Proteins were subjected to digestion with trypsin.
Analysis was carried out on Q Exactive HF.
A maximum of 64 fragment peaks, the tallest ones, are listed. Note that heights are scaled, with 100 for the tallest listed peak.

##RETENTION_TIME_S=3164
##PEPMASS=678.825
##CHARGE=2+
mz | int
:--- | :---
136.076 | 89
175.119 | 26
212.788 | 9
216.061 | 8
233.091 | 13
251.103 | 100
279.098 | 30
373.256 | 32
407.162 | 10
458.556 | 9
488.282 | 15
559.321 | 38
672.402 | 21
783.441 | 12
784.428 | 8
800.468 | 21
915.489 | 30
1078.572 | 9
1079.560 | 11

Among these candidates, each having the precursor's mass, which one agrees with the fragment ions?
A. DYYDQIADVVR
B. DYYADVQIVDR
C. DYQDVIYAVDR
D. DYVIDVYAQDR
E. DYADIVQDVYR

It is A, DYYDQIADVVR.

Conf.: almost certain, 99%
Matched peaks: 136.076 -> Y immonium; 175.119 -> y1; 251.103 -> a2; 279.098 -> b2; 373.256 -> y3; 488.282 -> y4; 559.321 -> y5; 672.402 -> y6; 783.441 -> y7-NH3; 800.468 -> y7; 915.489 -> y8